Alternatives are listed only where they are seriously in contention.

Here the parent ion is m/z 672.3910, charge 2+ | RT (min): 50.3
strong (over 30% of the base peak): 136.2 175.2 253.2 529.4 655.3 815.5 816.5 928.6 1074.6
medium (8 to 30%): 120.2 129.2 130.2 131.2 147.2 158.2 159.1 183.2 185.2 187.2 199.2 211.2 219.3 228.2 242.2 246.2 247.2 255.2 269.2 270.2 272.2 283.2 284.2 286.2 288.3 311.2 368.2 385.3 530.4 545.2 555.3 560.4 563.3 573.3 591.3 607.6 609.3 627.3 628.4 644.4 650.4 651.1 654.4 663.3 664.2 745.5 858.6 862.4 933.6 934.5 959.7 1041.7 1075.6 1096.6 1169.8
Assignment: LRDTLTDLLQR 99%
Molecular formula: C57H102N18O19
Calculated monoisotopic mass: 1342.7569 Da
Matched intensity: 48%
Protein: Uncharacterized protein (Tb10.61.0680, Q387U8)
Precursor neutral mass: 1342.767 Da
What each peak is: 815.5 [b7], 529.4 [y4], 175.2 [y1], 1074.6 [y9], 816.5 [b7 isotope], 253.2 [b2-NH3], 928.6 [b8], 959.7 [y8], 1075.6 [y9 isotope], 1041.7 [b9], 530.4 [y4 isotope], 286.2 [y2-NH3], 385.3 [b3], 663.3 [precursor-H2O^2], 270.2 [b2], 745.5 [y6], 1169.8 [b10], 858.6 [y7], 644.4 [y5], 158.2 [y1-NH3], 368.2 [b3-NH3], 242.2 [a2]

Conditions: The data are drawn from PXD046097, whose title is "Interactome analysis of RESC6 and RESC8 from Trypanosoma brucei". Sample from Trypanosoma brucei. Conditions of this sample: strain: procyclic form 29-13; material: mitochondrial extract; extract: streptavidin pulldown of biotinylated proteins; genotype: RESC6-TurboID, RESC14 RNAi. Digestion protease: trypsin. MS2 spectra: HCD, acquired on Orbitrap Fusion Lumos. Expect fragment mass errors of up to 0.5 m/z.